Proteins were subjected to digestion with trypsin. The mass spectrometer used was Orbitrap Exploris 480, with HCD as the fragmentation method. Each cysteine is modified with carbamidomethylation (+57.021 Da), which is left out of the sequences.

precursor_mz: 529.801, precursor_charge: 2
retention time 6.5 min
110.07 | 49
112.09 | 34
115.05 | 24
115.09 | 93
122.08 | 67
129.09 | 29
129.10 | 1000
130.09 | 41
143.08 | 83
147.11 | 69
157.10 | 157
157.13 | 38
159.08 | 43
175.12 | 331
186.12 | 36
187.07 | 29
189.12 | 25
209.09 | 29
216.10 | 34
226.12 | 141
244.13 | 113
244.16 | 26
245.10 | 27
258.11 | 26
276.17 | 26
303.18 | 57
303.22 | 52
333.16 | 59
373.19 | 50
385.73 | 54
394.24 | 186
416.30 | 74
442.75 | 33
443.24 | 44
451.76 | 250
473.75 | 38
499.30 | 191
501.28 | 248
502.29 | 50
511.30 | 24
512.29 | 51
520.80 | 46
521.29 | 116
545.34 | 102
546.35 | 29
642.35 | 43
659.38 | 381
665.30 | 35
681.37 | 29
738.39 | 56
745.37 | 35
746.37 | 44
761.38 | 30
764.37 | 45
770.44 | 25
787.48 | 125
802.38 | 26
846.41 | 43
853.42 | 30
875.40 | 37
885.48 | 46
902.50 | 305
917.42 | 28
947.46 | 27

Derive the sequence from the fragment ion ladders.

The precursor ion at m/z 529.801 carries charge 2+, so its neutral mass is 1057.587 Da.

y series, reading in from the C-terminus, initial value water plus a proton (19.018):
y1 175.12: +156.10 = R
y2 303.22: +128.10 = K
y3 416.30: +113.08 = L/I
y4 545.34: +129.04 = E
y5 659.38: +114.04 = N
y6 787.48: +128.10 = K
y7 902.50: +115.02 = D
Spacing between the final y ion and MH+: 156.09 = perhaps R, or G + V (order unknown)

These singly charged ions give only part of the sequence: <156.09>DKNELKR. Mass does not tell L from I, so L stands for either.

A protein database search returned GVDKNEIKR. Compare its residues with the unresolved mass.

156.09: GV, 156.090 by calculation
The peptide's calculated mass is 1057.588 Da.

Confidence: almost certain, 99%
Interpreted peaks: 129.10: a2 | 659.38: y5 | 175.12: y1 | 902.50: y7 | 451.76: y7^2 | 394.24: y6^2 | 157.10: b2 | 787.48: y6 | 521.29: p-NH3^2 | 244.13: a3 | 545.34: y4 | 416.30: y3 | 738.39: b7-H2O | 385.73: y6-NH3^2 | 303.22: y2 | 885.48: y7-NH3 | 520.80: p-H2O^2 | 443.24: y7-NH3^2 | 642.35: y5-NH3 | 112.09: immonium R-NH3 | 442.75: b8^2 | 770.44: y6-NH3